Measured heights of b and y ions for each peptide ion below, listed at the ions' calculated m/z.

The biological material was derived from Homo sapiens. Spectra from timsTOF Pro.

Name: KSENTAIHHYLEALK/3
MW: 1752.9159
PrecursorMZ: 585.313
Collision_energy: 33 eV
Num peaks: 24
437.245 85 y7 2+
459.220 49 b4
460.277 100 y4
505.775 36 y8 2+
560.267 32 b5
573.361 29 y5
591.289 54 b10 2+
597.835 30 y10 2+
631.305 62 b6
647.831 60 b11 2+
648.359 62 y11 2+
705.380 32 y12 2+
712.352 36 b12 2+
736.424 44 y6
744.389 47 b7
747.870 39 b13 2+
769.902 45 y13 2+
804.412 46 b14 2+
813.418 75 y14 2+
873.483 24 y7
881.448 44 b8
1010.542 11 y8
1018.506 32 b9
1123.626 37 y9

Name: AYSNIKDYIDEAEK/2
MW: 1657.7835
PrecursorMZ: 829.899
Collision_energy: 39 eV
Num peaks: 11
235.108 56 b2
476.235 100 y4
549.267 74 b5
591.262 70 y5
704.346 42 y6
792.389 66 b7
867.409 77 y7
982.436 78 y8
1110.531 73 y9
1183.563 59 b10
1337.658 80 y11

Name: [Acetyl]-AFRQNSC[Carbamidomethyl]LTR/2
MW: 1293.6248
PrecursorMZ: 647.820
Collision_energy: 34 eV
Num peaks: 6
417.224 100 b3
549.281 99 y4
659.326 96 b5
878.415 93 y7
906.389 99 b7
1034.516 79 y8

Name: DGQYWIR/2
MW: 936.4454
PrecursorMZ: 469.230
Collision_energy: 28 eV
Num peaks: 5
288.203 64 y2
474.282 100 y3
637.346 13 y4
765.404 63 y5
822.426 44 y6

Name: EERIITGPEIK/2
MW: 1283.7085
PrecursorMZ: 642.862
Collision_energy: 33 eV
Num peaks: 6
259.092 32 b2
486.292 24 y4
543.314 61 y5
644.361 100 y6
757.445 45 y7
870.529 34 y8

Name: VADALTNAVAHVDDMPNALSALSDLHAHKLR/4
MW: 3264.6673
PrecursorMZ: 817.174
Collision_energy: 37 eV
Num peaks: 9
357.177 42 b4
416.298 67 y3
553.357 47 y4
571.309 55 b6
630.862 23 y11 2+
674.378 100 y12 2+
871.987 96 y16 2+
989.564 71 y8
1095.547 33 b22 2+

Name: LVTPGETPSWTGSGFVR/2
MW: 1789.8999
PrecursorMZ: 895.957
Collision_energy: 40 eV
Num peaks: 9
213.160 100 b2
565.309 51 y5
597.324 76 b6
622.331 44 y6
698.372 29 b7
909.458 34 y8
1093.542 21 y10
1194.590 65 y11
1477.707 38 y14

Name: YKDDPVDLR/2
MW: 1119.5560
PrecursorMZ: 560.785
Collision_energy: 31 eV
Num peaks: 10
288.203 77 y2
292.166 23 b2
407.193 21 b3
502.298 15 y4
522.219 18 b4
599.351 100 y5
714.378 16 y6
718.341 18 b6
829.405 81 y7
833.368 15 b7

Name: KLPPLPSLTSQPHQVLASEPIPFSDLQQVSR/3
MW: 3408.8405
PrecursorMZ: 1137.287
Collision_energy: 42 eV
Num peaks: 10
812.464 14 b15 2+
948.041 92 b18 2+
1012.562 91 b19 2+
1117.631 70 b21 2+
1124.590 100 y20 2+
1176.601 67 y10
1289.685 17 y11
1386.738 63 y12
1431.243 40 y26 2+
1515.780 14 y13

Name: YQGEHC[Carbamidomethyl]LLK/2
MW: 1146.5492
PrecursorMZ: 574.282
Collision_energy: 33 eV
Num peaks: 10
260.197 50 y2
292.129 43 b2
533.312 100 y4
670.370 56 y5
775.283 17 b6
799.413 27 y6
856.435 86 y7
888.367 20 b7
984.493 46 y8
1001.451 32 b8

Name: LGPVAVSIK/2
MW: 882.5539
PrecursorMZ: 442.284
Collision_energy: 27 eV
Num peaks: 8
347.229 61 y3
367.234 58 b4
446.297 72 y4
517.334 39 y5
616.403 39 y6
624.372 100 b7
713.456 54 y7
770.477 28 y8

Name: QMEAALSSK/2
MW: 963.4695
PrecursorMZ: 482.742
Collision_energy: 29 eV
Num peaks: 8
321.177 100 y3
389.149 55 b3
434.261 49 y4
505.298 46 y5
576.335 66 y6
705.378 84 y7
818.371 89 b8
836.418 56 y8